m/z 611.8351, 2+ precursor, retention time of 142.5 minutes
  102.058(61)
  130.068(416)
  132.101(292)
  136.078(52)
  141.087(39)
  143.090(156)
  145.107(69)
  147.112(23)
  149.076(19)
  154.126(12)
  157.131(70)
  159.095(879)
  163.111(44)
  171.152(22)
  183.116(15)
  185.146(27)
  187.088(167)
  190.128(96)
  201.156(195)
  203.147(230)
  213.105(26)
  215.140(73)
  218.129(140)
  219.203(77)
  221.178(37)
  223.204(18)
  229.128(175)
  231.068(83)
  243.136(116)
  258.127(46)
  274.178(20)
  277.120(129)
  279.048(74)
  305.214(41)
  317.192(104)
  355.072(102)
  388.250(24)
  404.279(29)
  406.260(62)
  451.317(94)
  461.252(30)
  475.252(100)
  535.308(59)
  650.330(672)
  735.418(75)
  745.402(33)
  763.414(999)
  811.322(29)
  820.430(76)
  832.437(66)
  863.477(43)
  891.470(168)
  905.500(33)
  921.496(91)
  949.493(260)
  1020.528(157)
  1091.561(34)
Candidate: (itraq8)-TEDLWAAL [very strong]
Mods: an iTRAQ 8-plex tag on the N-terminus; Molecular formula: C49[13C]7H87N12[15N]O17; Mass error: +0.7 ppm; Cleavages seen: 7 of 7; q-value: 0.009; Neutral mass: 1221.656 Da
Explained peaks: 763.414 -> b4, 159.095 -> W immonium, 650.330 -> b3, 132.101 -> y1, 949.493 -> b5, 1020.528 -> b6, 921.496 -> a5, 735.418 -> a4, 406.260 -> b1, 535.308 -> b2, 305.214 -> tag ion, 1091.561 -> b7, 745.402 -> b4-H2O, 274.178 -> y3

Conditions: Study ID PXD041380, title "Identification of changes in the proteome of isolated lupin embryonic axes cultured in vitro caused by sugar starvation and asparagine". Organisms in this study: Lupinus albus and Lupinus mutabilis. Sample conditions: material: embryonic axes; time: 96 h in vitro culture; medium: Heller medium. Protein cleavage by trypsin. Run on Q Exactive.